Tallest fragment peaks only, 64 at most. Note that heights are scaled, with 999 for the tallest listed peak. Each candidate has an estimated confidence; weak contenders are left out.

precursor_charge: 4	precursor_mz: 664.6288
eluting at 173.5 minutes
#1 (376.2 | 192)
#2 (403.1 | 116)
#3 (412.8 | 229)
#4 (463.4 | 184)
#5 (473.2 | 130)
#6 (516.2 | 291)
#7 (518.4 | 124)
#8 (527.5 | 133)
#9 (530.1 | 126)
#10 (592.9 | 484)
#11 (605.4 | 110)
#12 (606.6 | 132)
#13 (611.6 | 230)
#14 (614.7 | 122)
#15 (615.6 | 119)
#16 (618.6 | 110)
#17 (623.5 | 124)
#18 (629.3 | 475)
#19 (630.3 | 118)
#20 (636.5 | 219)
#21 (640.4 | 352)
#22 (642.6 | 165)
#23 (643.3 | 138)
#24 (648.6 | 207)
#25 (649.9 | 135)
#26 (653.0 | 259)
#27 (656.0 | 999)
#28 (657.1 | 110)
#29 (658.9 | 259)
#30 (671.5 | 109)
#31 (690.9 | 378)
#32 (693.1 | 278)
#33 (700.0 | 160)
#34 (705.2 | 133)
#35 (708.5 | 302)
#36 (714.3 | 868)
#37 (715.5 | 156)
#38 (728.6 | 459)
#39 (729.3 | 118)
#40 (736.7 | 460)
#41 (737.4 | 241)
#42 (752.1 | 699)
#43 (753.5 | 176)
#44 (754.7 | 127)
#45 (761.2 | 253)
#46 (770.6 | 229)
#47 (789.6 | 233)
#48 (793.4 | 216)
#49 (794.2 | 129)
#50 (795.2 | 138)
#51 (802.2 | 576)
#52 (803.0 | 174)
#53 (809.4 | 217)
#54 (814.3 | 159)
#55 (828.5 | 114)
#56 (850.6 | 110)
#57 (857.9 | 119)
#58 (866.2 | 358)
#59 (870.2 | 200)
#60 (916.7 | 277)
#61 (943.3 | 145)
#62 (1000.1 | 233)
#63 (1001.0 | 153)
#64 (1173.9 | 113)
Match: [TMT6plex]-TPLVLATQMSRPTIC[Carbamidomethyl]QLLIDR
Confidence in the match: 99%
Chemical formula: C113[13C]4H204N31[15N]O33S2
Calculated mass: 2654.4815 Da
Precursor mass error: +1.7 ppm
Bonds covered: 12 of 20
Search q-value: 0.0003
Precursor neutral mass: 2654.486 Da
Labelled peaks:
#1 (376.2 | 192) "?"
#2 (403.1 | 116) "y3"
#3 (412.8 | 229) "?"
#4 (463.4 | 184) "?"
#5 (473.2 | 130) "?"
#6 (516.2 | 291) "y4"
#7 (518.4 | 124) "?"
#8 (527.5 | 133) "?"
#9 (530.1 | 126) "?"
#10 (592.9 | 484) "?"
#11 (605.4 | 110) "?"
#12 (606.6 | 132) "?"
#13 (611.6 | 230) "?"
#14 (614.7 | 122) "y10++"
#15 (615.6 | 119) "?"
#16 (618.6 | 110) "?"
#17 (623.5 | 124) "?"
#18 (629.3 | 475) "y5"
#19 (630.3 | 118) "y5 iso1"
#20 (636.5 | 219) "b10++"
#21 (640.4 | 352) "b4"
#22 (642.6 | 165) "?"
#23 (643.3 | 138) "?"
#24 (648.6 | 207) "?"
#25 (649.9 | 135) "?"
#26 (653.0 | 259) "?"
#27 (656.0 | 999) "?"
#28 (657.1 | 110) "?"
#29 (658.9 | 259) "?"
#30 (671.5 | 109) "?"
#31 (690.9 | 378) "?"
#32 (693.1 | 278) "y11++"
#33 (700.0 | 160) "?"
#34 (705.2 | 133) "?"
#35 (708.5 | 302) "?"
#36 (714.3 | 868) "b11++"
#37 (715.5 | 156) "?"
#38 (728.6 | 459) "?"
#39 (729.3 | 118) "?"
#40 (736.7 | 460) "y12++"
#41 (737.4 | 241) "?"
#42 (752.1 | 699) "?"
#43 (753.5 | 176) "b5"
#44 (754.7 | 127) "?"
#45 (761.2 | 253) "?"
#46 (770.6 | 229) "?"
#47 (789.6 | 233) "?"
#48 (793.4 | 216) "?"
#49 (794.2 | 129) "?"
#50 (795.2 | 138) "?"
#51 (802.2 | 576) "y13++"
#52 (803.0 | 174) "?"
#53 (809.4 | 217) "?"
#54 (814.3 | 159) "?"
#55 (828.5 | 114) "?"
#56 (850.6 | 110) "?"
#57 (857.9 | 119) "?"
#58 (866.2 | 358) "y14++"
#59 (870.2 | 200) "b14++"
#60 (916.7 | 277) "y15++"
#61 (943.3 | 145) "?"
#62 (1000.1 | 233) "?"
#63 (1001.0 | 153) "?"
#64 (1173.9 | 113) "?"

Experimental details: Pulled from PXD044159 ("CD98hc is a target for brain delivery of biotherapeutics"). The sample analysed here came from Homo sapiens. The digest was prepared with trypsin. Instrument and fragmentation method: Orbitrap Fusion, CID. Fragments were measured at unit resolution, so match them within 0.5 m/z.